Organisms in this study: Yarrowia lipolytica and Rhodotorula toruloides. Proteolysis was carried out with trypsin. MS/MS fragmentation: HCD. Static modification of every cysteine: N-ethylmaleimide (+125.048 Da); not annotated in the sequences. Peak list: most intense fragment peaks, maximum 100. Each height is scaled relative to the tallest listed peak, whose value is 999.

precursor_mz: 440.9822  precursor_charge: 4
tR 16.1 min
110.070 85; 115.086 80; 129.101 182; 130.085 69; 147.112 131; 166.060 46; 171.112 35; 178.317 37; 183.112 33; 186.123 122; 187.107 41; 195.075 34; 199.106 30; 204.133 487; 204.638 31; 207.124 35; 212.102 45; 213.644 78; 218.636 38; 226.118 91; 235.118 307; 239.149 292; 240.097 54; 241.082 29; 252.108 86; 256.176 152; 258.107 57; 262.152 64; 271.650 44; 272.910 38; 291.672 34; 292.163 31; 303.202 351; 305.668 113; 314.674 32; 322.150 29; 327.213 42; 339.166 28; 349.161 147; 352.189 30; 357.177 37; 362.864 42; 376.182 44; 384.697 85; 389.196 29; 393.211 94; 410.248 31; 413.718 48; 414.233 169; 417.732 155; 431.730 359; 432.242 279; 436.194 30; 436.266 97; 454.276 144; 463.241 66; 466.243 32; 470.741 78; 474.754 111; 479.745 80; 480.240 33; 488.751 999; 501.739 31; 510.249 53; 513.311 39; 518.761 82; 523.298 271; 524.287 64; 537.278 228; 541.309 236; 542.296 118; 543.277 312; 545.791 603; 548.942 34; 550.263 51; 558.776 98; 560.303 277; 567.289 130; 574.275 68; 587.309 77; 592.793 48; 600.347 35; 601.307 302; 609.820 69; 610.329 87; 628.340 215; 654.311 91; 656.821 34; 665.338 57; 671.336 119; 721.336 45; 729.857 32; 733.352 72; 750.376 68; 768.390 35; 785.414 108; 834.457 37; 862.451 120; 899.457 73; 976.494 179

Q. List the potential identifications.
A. VRPTSSPHNPQQEVGK
Confidence: very strong, 99%

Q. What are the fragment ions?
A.
  110.070 immonium H
  129.101 y1-H2O
  130.085 y1-NH3
  147.112 y1
  171.112 internal-PT-CO
  186.123 y2-H2O
  187.107 y2-NH3
  199.106 internal-PT
  204.133 y2
  207.124 internal-PH-CO
  212.102 internal-NP
  218.636 b4-H2O++
  226.118 internal-PQ
  235.118 internal-PH
  239.149 b2-NH3
  240.097 internal-QE-H2O
  252.108 internal-HN
  256.176 b2
  258.107 internal-QE
  262.152 b5-H2O++
  271.650 y5-H2O++
  303.202 y3
  305.668 b6-H2O++
  314.674 b6++
  322.150 internal-SPH
  339.166 internal-QEV-H2O
  349.161 internal-PHN
  357.177 internal-QEV
  384.697 y7-NH3++
  393.211 y7++
  414.233 y4-H2O
  431.730 b8++
  432.242 y4
  436.194 internal-SPHN
  436.266 b4-H2O
  454.276 b4
  479.745 b9-H2O++
  480.240 b9-NH3++
  488.751 b9++
  510.249 y9-NH3++
  513.311 a5
  518.761 y9++
  523.298 b5-H2O
  524.287 b5-NH3
  537.278 b10++
  541.309 b5
  542.296 y5-H2O
  543.277 y5-NH3
  558.776 y10-NH3++
  560.303 y5
  567.289 y10++
  574.275 internal-PHNPQ
  592.793 b11-NH3++
  600.347 a6
  601.307 b11++
  610.329 b6-H2O
  628.340 b6
  656.821 b12-NH3++
  665.338 b12++
  671.336 y6-NH3
  729.857 b13++
  768.390 y7-NH3
  785.414 y7
  834.457 a8
  862.451 b8
  899.457 y8
  976.494 b9

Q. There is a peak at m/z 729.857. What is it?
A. Peak m/z 729.857 -> b13++: the first 13 residues (VRPTSSPHNPQQE), charge 2+.

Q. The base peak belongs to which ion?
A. That peak, m/z 488.751, is b9++: the first 9 residues (VRPTSSPHN), charge 2+.

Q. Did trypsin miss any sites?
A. None present.